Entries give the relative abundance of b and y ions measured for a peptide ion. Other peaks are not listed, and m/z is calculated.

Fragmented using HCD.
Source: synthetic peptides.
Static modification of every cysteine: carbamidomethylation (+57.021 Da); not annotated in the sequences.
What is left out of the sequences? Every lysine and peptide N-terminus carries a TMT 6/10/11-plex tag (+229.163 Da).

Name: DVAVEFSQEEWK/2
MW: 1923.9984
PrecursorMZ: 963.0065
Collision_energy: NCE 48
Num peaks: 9
345.197 999 b1
376.276 140 y1
444.266 440 b2
515.303 519 b3
562.355 70 y2
614.371 160 b4
691.398 20 y3
743.414 120 b5
890.482 20 b6

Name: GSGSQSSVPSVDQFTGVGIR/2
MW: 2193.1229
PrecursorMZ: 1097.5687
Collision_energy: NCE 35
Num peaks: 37
175.119 230 y1
287.192 120 b1
288.203 20 y2
345.224 90 y3
374.224 110 b2
431.245 90 b3
444.293 40 y4
501.314 110 y5
518.277 160 b4
602.362 80 y6
646.336 250 b5
733.368 270 b6
749.430 70 y7
820.400 719 b7
877.489 999 y8
919.468 759 b8
992.516 120 y9
1016.521 10 b9
1091.584 50 y10
1103.553 70 b10
1178.616 70 y11
1202.621 50 b11
1275.669 999 y12
1317.648 230 b12
1374.738 110 y13
1445.707 40 b13
1461.770 120 y14
1548.802 130 y15
1592.775 20 b14
1676.860 40 y16
1693.823 10 b15
1750.844 10 b16
1763.892 20 y17
1820.914 50 y18
1849.913 10 b17
1906.934 10 b18
1907.946 30 y19

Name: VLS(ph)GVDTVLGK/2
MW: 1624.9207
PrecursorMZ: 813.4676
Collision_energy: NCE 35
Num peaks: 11
329.239 999 b1
376.276 340 y1
433.297 659 y2
442.323 519 b2
546.381 509 y3
645.450 200 y4
746.497 659 y5
861.524 300 y6
880.438 90 b6
960.593 60 y7
1017.614 320 y8

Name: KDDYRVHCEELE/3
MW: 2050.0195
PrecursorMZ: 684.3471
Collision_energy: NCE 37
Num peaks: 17
148.060 460 y1
261.145 240 y2
294.218 80 b1²⁺
351.731 659 b2²⁺
409.245 999 b3²⁺
568.827 220 b5²⁺
587.428 40 b1
618.361 60 b6²⁺
686.891 200 b7²⁺
702.455 140 b2
766.906 80 b8²⁺
816.319 40 y6
817.482 380 b3
831.427 260 b9²⁺
895.948 440 b10²⁺
1234.552 200 y9
1349.579 60 y10